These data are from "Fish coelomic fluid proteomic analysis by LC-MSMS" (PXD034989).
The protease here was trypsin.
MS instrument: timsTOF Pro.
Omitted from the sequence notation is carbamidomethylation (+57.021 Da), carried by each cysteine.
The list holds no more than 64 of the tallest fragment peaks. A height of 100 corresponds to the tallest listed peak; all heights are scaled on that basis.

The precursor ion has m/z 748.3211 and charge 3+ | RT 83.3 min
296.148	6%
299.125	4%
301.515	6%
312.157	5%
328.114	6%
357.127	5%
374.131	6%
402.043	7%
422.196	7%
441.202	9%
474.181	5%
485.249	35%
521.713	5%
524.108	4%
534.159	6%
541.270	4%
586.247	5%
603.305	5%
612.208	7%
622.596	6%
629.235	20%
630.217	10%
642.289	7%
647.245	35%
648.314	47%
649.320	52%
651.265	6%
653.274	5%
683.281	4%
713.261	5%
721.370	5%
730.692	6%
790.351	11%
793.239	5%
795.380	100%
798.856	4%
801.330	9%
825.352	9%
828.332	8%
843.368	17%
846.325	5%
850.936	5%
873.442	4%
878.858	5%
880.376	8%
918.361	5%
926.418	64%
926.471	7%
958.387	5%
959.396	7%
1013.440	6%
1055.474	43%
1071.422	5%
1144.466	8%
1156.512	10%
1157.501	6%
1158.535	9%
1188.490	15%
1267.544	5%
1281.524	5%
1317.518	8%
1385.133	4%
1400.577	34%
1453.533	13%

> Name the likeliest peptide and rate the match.
LNDGSCPVDETEMFYYFR
Reliability: very strong, 99%
Could also be: none

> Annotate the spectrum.
485.249 -> y3, 648.314 -> y4, 795.380 -> y5, 926.418 -> y6, 1055.474 -> y7, 1156.512 -> y8, 1400.577 -> y10, 798.856 -> y12^2, 878.858 -> y13^2, 647.245 -> b6, 843.368 -> b8, 958.387 -> b9, 1188.490 -> b11, 1317.518 -> b12, 1267.544 -> y9-H2O, 790.351 -> y12-NH3^2, 629.235 -> b6-H2O, 630.217 -> b6-NH3, 825.352 -> b8-H2O, 312.157 -> PVD internal, 374.131 -> NDGS internal

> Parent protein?
Uncharacterized LOC116054692 (LOC116054692, A0A8C9Y2M6, Sander lucioperca), residues 729 to 746.